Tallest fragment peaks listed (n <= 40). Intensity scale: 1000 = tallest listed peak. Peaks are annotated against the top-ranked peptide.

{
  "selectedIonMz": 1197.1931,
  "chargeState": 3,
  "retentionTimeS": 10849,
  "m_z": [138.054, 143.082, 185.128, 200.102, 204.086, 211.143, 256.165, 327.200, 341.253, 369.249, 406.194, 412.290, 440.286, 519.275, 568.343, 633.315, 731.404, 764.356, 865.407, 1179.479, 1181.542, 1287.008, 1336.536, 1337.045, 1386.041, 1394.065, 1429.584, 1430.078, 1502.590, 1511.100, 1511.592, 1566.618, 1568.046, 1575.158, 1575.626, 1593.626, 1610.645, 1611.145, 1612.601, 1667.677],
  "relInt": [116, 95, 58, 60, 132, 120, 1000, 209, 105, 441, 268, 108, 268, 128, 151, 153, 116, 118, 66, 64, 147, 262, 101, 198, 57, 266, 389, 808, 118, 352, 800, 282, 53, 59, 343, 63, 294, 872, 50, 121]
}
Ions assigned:
y4+	406.194
y5+ +I	519.275
y6+ +N	633.315
y7+ +M	764.356
y8+ +T	865.407
y12+	1181.542
y24++	1287.008
y25++ +V	1336.536
y26++ +D	1394.065
y27++ +A	1429.584
y28++ +Y	1511.100
y29++ +Q	1575.158
y30++ +A	1610.645
b2+ +AA	143.082
b3+ +L	256.165
b4+ +L	369.249
b5+ +A	440.286
b6+ +Q	568.343
b7+ +Y	731.404
y28-NH3++	1502.590
y29-NH3++	1566.618
a4+	341.253
a5+	412.290
int(AL)	185.128
int(AQ)	200.102
y25++ M+1	1337.045
y27++ M+1	1430.078
y28++ M+1	1511.592
y30++ M+1	1611.145
Shortlist: {"AALLAQYADVTDEEDEADEKDDSGATTMNIGSDK isolated at M+1": "fairly confident"}
Mods: none; Theoretical neutral mass: 3587.5581 Da; Matched intensity: 86%; Bonds covered: 15 of 33; Species: Homo sapiens; Neutral mass: 3588.557 Da (M+1 peak); Residues the ladder does not order: T11-D22, S23-T26, G31-K34

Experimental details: In terms of species, the sample is from Homo sapiens. Sample details: fraction: 10. The sample was digested using trypsin. Fragmentation method: HCD.